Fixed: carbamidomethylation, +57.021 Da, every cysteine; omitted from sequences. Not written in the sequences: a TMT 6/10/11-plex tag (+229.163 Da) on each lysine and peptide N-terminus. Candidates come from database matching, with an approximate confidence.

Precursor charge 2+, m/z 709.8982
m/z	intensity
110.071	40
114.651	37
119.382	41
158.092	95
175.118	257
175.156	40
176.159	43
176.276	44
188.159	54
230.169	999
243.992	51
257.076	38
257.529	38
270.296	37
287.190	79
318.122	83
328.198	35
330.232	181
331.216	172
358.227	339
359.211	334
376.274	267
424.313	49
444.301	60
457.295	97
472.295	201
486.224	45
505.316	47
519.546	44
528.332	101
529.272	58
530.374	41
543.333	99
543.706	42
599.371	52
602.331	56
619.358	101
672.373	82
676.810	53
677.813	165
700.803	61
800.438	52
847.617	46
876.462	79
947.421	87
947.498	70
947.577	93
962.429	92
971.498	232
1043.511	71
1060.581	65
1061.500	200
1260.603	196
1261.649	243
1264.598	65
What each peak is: tag ion (230.169) | a1 (331.216) | b1 (359.211) | y1 (376.274) | a2 (444.301) | b2 (472.295) | y2 (505.316) | b3 (543.333) | y3-NH3 (602.331) | y3 (619.358) | b4 (672.373) | b5 (800.438) | y5 (876.462) | y6 (947.498) | b7 (1043.511) | y7 (1060.581)
Peptide matches:
  EIAEQNEK	near certain, 99%
Cleavages seen: 7 of 7
Species: Chlamydomonas reinhardtii
Measured neutral mass: 1417.782 Da
Probable co-eluting peptide: QVAANEEICR (2+, m/z 709.87): y1 (175.118) | b2 (457.295) | b3 (528.332) | b4 (599.371) | y8 (962.429) | b7 (971.498) | y9 (1061.500)

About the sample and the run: Source species: Chlamydomonas reinhardtii. Recorded for this sample: method: TMT 6-plex, Q Exactive Plus. Enzyme used for proteolysis: trypsin. MS2 fragmentation method: HCD.